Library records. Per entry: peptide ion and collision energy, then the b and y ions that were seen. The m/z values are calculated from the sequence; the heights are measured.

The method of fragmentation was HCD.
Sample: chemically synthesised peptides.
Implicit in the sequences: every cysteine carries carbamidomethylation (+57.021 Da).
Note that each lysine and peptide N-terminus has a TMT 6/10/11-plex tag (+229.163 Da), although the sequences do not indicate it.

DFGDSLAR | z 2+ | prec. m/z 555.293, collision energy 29
175.119 = 34 = y1;
246.156 = 2 = y2;
345.197 = 19 = b1;
446.272 = 100 = y4;
492.266 = 4 = b2;
549.287 = 2 = b3;
618.321 = 6 = y6;
664.314 = 99 = b4;
751.346 = 28 = b5;
765.389 = 28 = y7;
864.430 = 29 = b6;
935.467 = 29 = b7

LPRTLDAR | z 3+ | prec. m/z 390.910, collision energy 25
175.119 = 4 = y1;
246.156 = 63 = y2;
298.708 = 5 = b3 2+;
343.254 = 6 = b1;
361.183 = 5 = y3;
405.774 = 1 = b5 2+;
414.738 = 1 = y7 2+;
463.287 = 100 = b6 2+;
474.267 = 3 = y4;
498.806 = 4 = b7 2+;
575.315 = 4 = y5

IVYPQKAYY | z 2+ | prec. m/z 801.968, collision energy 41
343.254 = 100 = b1;
345.145 = 1 = y2;
442.323 = 81 = b2;
594.381 = 11 = b6 2+;
605.386 = 38 = b3;
629.900 = 5 = b7 2+;
702.439 = 1 = b4;
711.431 = 1 = b8 2+;
773.440 = 13 = y4;
830.497 = 5 = b5;
901.498 = 4 = y5;
998.551 = 34 = y6;
1161.614 = 8 = y7;
1260.683 = 4 = y8

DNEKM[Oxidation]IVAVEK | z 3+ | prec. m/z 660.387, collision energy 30
345.197 = 30 = b1;
376.276 = 36 = y1;
473.274 = 25 = b4 2+;
505.318 = 40 = y2;
546.792 = 32 = b5 2+;
588.283 = 16 = b3;
603.334 = 74 = b6 2+;
604.387 = 43 = y3;
652.868 = 100 = b7 2+;
675.424 = 96 = y4;
688.386 = 41 = b8 2+;
696.438 = 16 = y8 2+;
737.921 = 29 = b9 2+;
774.492 = 47 = y5;
802.442 = 15 = b10 2+;
817.981 = 8 = y10 2+;
887.576 = 8 = y6

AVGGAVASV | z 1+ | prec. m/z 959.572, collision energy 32
205.118 = 2 = y2;
276.155 = 1 = y3;
301.207 = 44 = b1;
400.276 = 52 = b2;
457.297 = 21 = b3;
514.319 = 32 = b4;
585.356 = 100 = b5;
659.372 = 2 = y8;
684.424 = 88 = b6;
755.461 = 60 = b7;
842.493 = 26 = b8

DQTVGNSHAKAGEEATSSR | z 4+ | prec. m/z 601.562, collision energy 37
175.119 = 7 = y1;
345.197 = 7 = b1;
349.183 = 5 = y3;
450.231 = 5 = y4;
473.256 = 16 = b2;
491.593 = 25 = y12 3+;
499.612 = 18 = b10 3+;
520.604 = 7 = y13 3+;
521.268 = 25 = y5;
523.291 = 11 = b11 3+;
534.767 = 14 = b8 2+;
542.298 = 5 = b12 3+;
558.618 = 4 = y14 3+;
570.286 = 9 = b9 2+;
574.303 = 46 = b3;
577.625 = 9 = y15 3+;
585.313 = 7 = b13 3+;
628.327 = 9 = b14 3+;
632.838 = 54 = y10 2+;
650.310 = 14 = y6;
652.006 = 5 = b15 3+;
668.357 = 100 = y11 2+;
673.372 = 23 = b4;
730.393 = 21 = b5;
736.886 = 38 = y12 2+;
743.710 = 5 = b18 3+;
779.353 = 7 = y7;
780.402 = 18 = y13 2+;
836.374 = 18 = y8;
837.424 = 12 = y14 2+;
844.436 = 18 = b6;
865.935 = 32 = y15 2+;
907.412 = 20 = y9;
915.469 = 7 = y16 2+;
931.468 = 21 = b7

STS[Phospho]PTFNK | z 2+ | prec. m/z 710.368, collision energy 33
317.202 = 14 = b1;
376.276 = 17 = y1;
418.250 = 14 = b2;
490.319 = 15 = y2;
585.248 = 7 = b3;
637.387 = 13 = y3;
738.435 = 3 = y4;
835.488 = 100 = y5;
1044.460 = 2 = b7;
1103.534 = 1 = y7

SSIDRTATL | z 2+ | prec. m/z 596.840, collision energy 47
132.102 = 14 = y1;
233.150 = 25 = y2;
317.202 = 28 = b1;
394.727 = 18 = b5 2+;
404.234 = 73 = b2;
517.318 = 64 = b3;
531.293 = 10 = b8 2+;
561.336 = 45 = y5;
632.345 = 100 = b4;
676.362 = 9 = y6;
789.446 = 7 = y7;
876.479 = 11 = y8

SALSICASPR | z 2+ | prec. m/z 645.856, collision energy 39
175.119 = 39 = y1;
272.172 = 53 = y2;
317.202 = 62 = b1;
359.204 = 17 = y3;
388.239 = 67 = b2;
430.241 = 18 = y4;
501.323 = 61 = b3;
588.355 = 100 = b4;
590.271 = 18 = y5;
701.440 = 58 = b5;
703.356 = 14 = y6;
790.388 = 32 = y7;
861.470 = 39 = b6;
903.472 = 21 = y8;
932.507 = 24 = b7;
974.509 = 26 = y9;
1019.539 = 23 = b8;
1116.592 = 9 = b9

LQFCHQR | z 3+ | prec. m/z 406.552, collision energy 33
175.119 = 55 = y1;
220.622 = 21 = y3 2+;
300.637 = 8 = y4 2+;
303.178 = 45 = y2;
343.254 = 49 = b1;
374.171 = 5 = y5 2+;
440.236 = 79 = y3;
458.239 = 2 = b5 2+;
471.313 = 100 = b2;
522.268 = 3 = b6 2+;
600.267 = 41 = y4;
618.381 = 40 = b3;
747.336 = 13 = y5;
778.412 = 11 = b4;
875.394 = 5 = y6

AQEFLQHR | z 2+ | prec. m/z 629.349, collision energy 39
175.119 = 100 = y1;
301.207 = 32 = b1;
312.178 = 17 = y2;
429.266 = 21 = b2;
440.236 = 6 = y3;
553.320 = 5 = y4;
558.308 = 53 = b3;
700.389 = 19 = y5;
705.377 = 56 = b4;
818.461 = 45 = b5;
829.432 = 9 = y6;
946.520 = 43 = b6;
957.490 = 21 = y7